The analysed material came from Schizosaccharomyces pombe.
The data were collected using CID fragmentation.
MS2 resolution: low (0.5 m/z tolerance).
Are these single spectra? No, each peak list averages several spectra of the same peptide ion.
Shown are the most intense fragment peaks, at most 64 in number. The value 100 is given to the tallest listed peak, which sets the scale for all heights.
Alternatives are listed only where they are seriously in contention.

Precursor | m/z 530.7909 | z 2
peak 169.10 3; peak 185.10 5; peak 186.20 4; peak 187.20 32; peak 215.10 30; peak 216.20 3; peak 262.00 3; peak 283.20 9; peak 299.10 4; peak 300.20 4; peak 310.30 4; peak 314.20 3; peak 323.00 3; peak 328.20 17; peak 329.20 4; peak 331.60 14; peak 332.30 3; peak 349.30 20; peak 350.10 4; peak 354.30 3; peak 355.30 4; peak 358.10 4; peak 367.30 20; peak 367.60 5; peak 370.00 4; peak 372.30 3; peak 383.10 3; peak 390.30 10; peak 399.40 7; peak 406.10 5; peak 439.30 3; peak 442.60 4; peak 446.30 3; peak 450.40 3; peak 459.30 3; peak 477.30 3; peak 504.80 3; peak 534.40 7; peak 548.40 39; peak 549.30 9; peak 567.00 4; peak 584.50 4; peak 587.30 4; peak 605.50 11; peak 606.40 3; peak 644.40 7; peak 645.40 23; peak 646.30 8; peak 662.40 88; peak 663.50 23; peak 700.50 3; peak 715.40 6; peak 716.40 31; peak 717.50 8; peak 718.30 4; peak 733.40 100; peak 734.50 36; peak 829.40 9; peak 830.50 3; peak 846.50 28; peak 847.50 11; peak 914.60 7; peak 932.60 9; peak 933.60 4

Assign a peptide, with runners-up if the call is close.
DVIANASSRK (almost certain)

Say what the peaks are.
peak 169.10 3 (?); peak 185.10 5 (?); peak 186.20 4 (?); peak 187.20 32 (a2); peak 215.10 30 (b2); peak 216.20 3 (?); peak 262.00 3 (?); peak 283.20 9 (?); peak 299.10 4 (?); peak 300.20 4 (?); peak 310.30 4 (b3-H2O); peak 314.20 3 (?); peak 323.00 3 (?); peak 328.20 17 (b3); peak 329.20 4 (?); peak 331.60 14 (y6++); peak 332.30 3 (?); peak 349.30 20 (?); peak 350.10 4 (?); peak 354.30 3 (?); peak 355.30 4 (?); peak 358.10 4 (?); peak 367.30 20 (y7++); peak 367.60 5 (?); peak 370.00 4 (?); peak 372.30 3 (y3-H2O); peak 383.10 3 (?); peak 390.30 10 (y3); peak 399.40 7 (?); peak 406.10 5 (?); peak 439.30 3 (?); peak 442.60 4 (?); peak 446.30 3 (?); peak 450.40 3 (?); peak 459.30 3 (y4-H2O); peak 477.30 3 (y4); peak 504.80 3 (?); peak 534.40 7 (?); peak 548.40 39 (y5); peak 549.30 9 (y5 isotope); peak 567.00 4 (?); peak 584.50 4 (?); peak 587.30 4 (?); peak 605.50 11 (?); peak 606.40 3 (?); peak 644.40 7 (y6-H2O); peak 645.40 23 (y6-NH3); peak 646.30 8 (y6-NH3 isotope); peak 662.40 88 (y6); peak 663.50 23 (y6 isotope); peak 700.50 3 (?); peak 715.40 6 (y7-H2O); peak 716.40 31 (y7-NH3); peak 717.50 8 (y7-NH3 isotope); peak 718.30 4 (?); peak 733.40 100 (y7); peak 734.50 36 (y7 isotope); peak 829.40 9 (y8-NH3); peak 830.50 3 (y8-NH3 isotope); peak 846.50 28 (y8); peak 847.50 11 (y8 isotope); peak 914.60 7 (b9); peak 932.60 9 (?); peak 933.60 4 (?)